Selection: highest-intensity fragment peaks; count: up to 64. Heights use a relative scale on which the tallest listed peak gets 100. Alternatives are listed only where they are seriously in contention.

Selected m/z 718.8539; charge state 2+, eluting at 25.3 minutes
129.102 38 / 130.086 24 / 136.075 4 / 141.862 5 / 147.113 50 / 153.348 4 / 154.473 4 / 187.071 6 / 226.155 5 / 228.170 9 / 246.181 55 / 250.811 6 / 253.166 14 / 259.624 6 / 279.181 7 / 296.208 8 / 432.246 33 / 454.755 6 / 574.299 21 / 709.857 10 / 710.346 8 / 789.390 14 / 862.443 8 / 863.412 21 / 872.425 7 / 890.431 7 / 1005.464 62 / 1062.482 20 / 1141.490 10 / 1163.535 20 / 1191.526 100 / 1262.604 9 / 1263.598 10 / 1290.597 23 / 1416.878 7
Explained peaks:
ion	m/z
y_1 +K	147.113
y_2 +V	246.181
y_4 +GE	432.246
y_8	863.412
b_2 +(+26)-LR	296.208
b_4 +YD	574.299
b_6 +TN	789.390
b_7 +T	890.431
b_8 +D	1005.464
b_9 +G	1062.482
b_10 +E	1191.526
b_11 +V	1290.597
y_1-H2O	129.102
y_1-NH3	130.086
y_2-H2O	228.170
b_2-NH3	279.181
b_7-H2O	872.425
a_7	862.443
a_10	1163.535
a_11	1262.604
prec-NH3++	710.346
int. GE	187.071
immonium Y	136.075
a_11 isotope	1263.598
Leading candidate: (+26)-LRYDTNTDGEVK - high, 85%; another sequence or form - very low, 15%
Mods: an acetaldehyde adduct on the N-terminus | Error: -0.7 ppm | Matched intensity: 88% | Cleavages seen: 8 of 11 | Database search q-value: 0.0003 | Observed mass: 1435.693 Da

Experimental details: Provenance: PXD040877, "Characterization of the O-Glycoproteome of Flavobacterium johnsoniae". Derived from Flavobacterium johnsoniae UW101. Experimental condition: strain: UW101; extract: SDS-PAGE gel bands, trypsin digest. Proteins were proteolysed with trypsin. The experiment used Orbitrap Fusion Lumos as its mass spectrometer.